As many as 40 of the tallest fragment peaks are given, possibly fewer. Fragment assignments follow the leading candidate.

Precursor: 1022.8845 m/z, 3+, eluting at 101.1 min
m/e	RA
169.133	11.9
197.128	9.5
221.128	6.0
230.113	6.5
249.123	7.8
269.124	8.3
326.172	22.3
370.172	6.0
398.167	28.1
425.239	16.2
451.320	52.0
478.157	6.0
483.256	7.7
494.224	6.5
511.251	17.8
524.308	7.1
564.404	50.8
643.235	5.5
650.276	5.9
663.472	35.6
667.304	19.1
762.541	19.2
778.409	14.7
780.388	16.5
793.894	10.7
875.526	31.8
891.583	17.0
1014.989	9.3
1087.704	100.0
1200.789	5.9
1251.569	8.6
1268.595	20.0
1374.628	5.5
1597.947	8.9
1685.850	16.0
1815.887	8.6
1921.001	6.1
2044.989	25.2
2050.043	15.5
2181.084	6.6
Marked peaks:
451.32: y1 +K(+304.21)
564.40: y2 +L
663.47: y3 +V
762.54: y4 +V
891.58: y5 +E
1087.70: y7 +PV
1200.79: y8 +I
1597.95: y12
249.12: b2 +TF
221.13: a2
169.13: int. VP-CO
197.13: int. VP
269.12: int. PGN
326.17: int. PVE
370.17: int. TPGN
398.17: int. PGNE
425.24: int. PVEV
511.25: int. PGNEI
524.31: int. PVEVV
Potential peptides: {"TFITSDFMTGVPATPGNEIPVEVVLK(+304.21)": 0.90}
Elemental formula: C134[13C]7H225N29[15N]2O42S
Monoisotopic mass: 3065.6320 Da
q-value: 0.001
Source protein: GMP synthase [glutamine-hydrolyzing] (Gmps, Q4V7C6)
Residues: 639-664
Species: Rattus norvegicus

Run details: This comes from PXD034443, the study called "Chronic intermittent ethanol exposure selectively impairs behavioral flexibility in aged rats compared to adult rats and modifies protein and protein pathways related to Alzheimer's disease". Organism of origin: Rattus norvegicus. Conditions of this sample: material: hippocampus; time: young adult (8 weeks old at start); tmt mix: ethanol gavage and water gavage rats; fraction: 24. Protein cleavage by trypsin. These spectra were measured on Q Exactive HF.